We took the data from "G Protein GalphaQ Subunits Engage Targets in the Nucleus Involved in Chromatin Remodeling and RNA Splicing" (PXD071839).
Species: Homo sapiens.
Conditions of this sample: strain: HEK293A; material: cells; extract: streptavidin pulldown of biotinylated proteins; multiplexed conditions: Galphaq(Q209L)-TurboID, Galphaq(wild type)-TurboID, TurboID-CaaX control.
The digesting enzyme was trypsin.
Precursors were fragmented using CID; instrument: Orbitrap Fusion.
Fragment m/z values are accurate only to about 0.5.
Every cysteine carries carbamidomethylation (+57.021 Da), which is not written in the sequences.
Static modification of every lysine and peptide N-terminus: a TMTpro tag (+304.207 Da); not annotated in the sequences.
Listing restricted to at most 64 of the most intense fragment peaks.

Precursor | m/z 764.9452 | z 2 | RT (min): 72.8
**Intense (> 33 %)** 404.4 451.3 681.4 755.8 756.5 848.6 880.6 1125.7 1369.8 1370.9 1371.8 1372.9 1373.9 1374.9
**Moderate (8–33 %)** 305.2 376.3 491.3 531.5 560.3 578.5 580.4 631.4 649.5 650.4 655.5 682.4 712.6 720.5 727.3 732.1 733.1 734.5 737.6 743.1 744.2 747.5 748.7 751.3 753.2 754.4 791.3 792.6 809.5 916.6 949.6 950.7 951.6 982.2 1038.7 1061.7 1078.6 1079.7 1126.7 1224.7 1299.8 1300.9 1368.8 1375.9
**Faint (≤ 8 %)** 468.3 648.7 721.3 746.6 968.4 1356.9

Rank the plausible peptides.
* VSSAAQTEK: 0.99

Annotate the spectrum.
376.3 a1 | 404.4 b1 | 451.3 y1 | 491.3 b2 | 578.5 b3 | 580.4 y2 | 631.4 b4-H2O | 649.5 b4 | 650.4 b4+i | 681.4 y3 | 682.4 y3+i | 720.5 b5 | 721.3 b5+i | 755.8 prec-H2O^2 | 809.5 y4 | 848.6 b6 | 880.6 y5 | 949.6 b7 | 950.7 b7+i | 951.6 y6 | 1038.7 y7 | 1061.7 b8-NH3 | 1078.6 b8 | 1079.7 b8+i | 1125.7 y8 | 1126.7 y8+i

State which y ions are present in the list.
y1, y2, y3, y4, y5, y6, y7 and y8.

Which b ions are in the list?
b1, b2, b3, b4, b5, b6, b7 and b8.